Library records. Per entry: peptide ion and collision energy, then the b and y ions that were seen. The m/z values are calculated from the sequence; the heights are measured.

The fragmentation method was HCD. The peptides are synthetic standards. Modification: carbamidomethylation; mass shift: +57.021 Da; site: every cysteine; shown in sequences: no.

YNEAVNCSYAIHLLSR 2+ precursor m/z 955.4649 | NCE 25
(175.119,7) <y_1>
(262.151,23) <y_2>
(278.114,24) <b_2>
(375.235,30) <y_3>
(407.156,24) <b_3>
(478.193,40) <b_4>
(488.319,24) <y_4>
(577.262,20) <b_5>
(625.378,63) <y_5>
(667.338,9) <y_11²⁺>
(716.872,6) <y_12²⁺>
(738.462,8) <y_6>
(752.390,24) <y_13²⁺>
(809.499,27) <y_7>
(816.912,16) <y_14²⁺>
(873.933,9) <y_15²⁺>
(972.562,17) <y_8>
(1059.595,26) <y_9>
(1219.625,26) <y_10>
(1333.668,100) <y_11>
(1432.737,37) <y_12>
(1648.779,8) <b_14>

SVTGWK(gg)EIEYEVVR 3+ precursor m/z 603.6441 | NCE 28
(175.119,10) <y_1>
(187.108,40) <b_2>
(274.187,11) <y_2>
(288.155,7) <b_3>
(333.184,8) <y_5²⁺>
(373.256,19) <y_3>
(451.722,1) <b_7²⁺>
(454.248,2) <y_7²⁺>
(502.298,30) <y_4>
(531.256,3) <b_5>
(572.785,3) <b_9²⁺>
(639.838,26) <y_9²⁺>
(665.362,68) <y_5>
(732.878,28) <y_10²⁺>
(761.388,19) <y_11²⁺>
(773.394,4) <b_6>
(794.404,66) <y_6>
(811.912,100) <y_12²⁺>
(902.437,15) <b_7>
(907.488,23) <y_7>
(1015.521,4) <b_8>
(1036.531,31) <y_8>
(1144.563,5) <b_9>
(1278.669,7) <y_9>

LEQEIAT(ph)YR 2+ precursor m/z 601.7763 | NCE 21
(175.119,16) <y_1>
(243.134,61) <b_2>
(338.182,24) <y_2>
(371.193,30) <b_3>
(480.713,100) <y_7²⁺>
(500.235,44) <b_4>
(519.196,29) <y_3>
(545.234,14) <y_8²⁺>
(590.233,70) <y_4>
(613.319,39) <b_5>
(684.356,16) <b_6>
(703.317,35) <y_5>
(832.360,39) <y_6>
(960.419,29) <y_7>
(1089.461,8) <y_8>

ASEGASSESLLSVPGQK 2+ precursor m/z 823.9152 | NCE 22
(147.113,2) <y_1>
(332.193,2) <y_3>
(345.140,2) <b_4>
(416.178,7) <b_5>
(429.246,100) <y_4>
(503.210,3) <b_6>
(528.314,14) <y_5>
(590.242,2) <b_7>
(615.346,24) <y_6>
(680.359,2) <y_14²⁺>
(719.284,5) <b_8>
(728.430,13) <y_7>
(744.881,7) <y_15²⁺>
(788.397,1) <y_16²⁺>
(806.316,2) <b_9>
(841.514,5) <y_8>
(919.400,5) <b_10>
(928.546,12) <y_9>
(1032.484,12) <b_11>
(1057.589,7) <y_10>
(1119.516,6) <b_12>
(1144.621,10) <y_11>
(1218.585,12) <b_13>
(1231.653,16) <y_12>
(1302.690,2) <y_13>
(1359.711,3) <y_14>